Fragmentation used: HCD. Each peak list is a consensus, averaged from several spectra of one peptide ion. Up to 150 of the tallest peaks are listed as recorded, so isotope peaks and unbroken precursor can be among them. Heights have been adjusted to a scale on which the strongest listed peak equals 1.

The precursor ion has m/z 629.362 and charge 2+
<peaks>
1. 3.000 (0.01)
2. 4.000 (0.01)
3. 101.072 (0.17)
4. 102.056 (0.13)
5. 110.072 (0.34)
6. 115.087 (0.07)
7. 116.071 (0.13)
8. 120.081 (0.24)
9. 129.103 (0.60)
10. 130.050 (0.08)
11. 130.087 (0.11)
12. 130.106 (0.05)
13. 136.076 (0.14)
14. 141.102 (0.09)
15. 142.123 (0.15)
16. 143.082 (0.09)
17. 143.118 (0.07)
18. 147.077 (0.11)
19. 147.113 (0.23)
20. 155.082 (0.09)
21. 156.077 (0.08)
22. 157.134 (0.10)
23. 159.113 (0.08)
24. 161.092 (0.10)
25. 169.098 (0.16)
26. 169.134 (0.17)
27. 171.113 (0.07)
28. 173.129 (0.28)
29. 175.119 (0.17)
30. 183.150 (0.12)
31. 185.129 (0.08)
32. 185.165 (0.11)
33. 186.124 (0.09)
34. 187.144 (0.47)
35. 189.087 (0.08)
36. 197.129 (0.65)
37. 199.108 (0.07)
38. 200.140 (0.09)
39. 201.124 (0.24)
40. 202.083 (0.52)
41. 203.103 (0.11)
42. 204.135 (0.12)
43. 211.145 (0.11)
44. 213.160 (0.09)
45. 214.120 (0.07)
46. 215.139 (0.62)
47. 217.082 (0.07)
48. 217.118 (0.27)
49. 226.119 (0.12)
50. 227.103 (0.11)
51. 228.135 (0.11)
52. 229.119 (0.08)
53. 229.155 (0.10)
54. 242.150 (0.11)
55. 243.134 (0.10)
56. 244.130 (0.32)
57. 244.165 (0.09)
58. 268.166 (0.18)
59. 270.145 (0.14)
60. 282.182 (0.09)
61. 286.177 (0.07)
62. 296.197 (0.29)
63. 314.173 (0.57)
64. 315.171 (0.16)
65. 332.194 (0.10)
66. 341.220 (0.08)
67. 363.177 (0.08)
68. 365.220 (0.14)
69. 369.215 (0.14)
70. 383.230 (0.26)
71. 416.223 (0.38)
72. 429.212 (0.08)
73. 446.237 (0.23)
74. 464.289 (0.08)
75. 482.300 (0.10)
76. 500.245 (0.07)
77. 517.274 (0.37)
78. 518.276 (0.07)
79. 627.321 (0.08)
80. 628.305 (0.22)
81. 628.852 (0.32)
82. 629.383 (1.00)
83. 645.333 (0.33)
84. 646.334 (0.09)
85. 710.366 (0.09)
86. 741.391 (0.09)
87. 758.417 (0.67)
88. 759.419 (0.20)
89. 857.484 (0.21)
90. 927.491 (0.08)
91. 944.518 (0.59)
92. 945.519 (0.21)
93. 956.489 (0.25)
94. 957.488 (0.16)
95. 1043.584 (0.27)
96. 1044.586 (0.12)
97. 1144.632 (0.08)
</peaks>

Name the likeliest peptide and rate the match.
ITVSVIQANQGK - very strong, 99%

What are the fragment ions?
immonium Q at 101.07; y(1)-H2O at 129.10; y(1)-NH3 at 130.09; y(1)-H2O isotope at 130.11; y(1) at 147.11; y(2)-H2O at 186.12; a(2) at 187.14; b(2)-H2O at 197.13; y(2) at 204.14; b(2) at 215.14; internal VSV-H2O at 268.17; internal VSV at 286.18; b(3)-H2O at 296.20; y(3)-NH3 at 315.17; y(3) at 332.19; internal VIQ at 341.22; b(4)-H2O at 383.23; y(4)-NH3 at 429.21; y(4) at 446.24; b(5)-H2O at 482.30; y(5)-NH3 at 500.25; y(5) at 517.27; y(5) isotope at 518.28; y(6) at 645.33; y(6) isotope at 646.33; y(7)-NH3 at 741.39; y(7) at 758.42; y(7) isotope at 759.42; y(8) at 857.48; y(9)-NH3 at 927.49; y(9) at 944.52; y(9) isotope at 945.52; y(10) at 1043.58; y(10) isotope at 1044.59; y(11) at 1144.63

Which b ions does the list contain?
b2.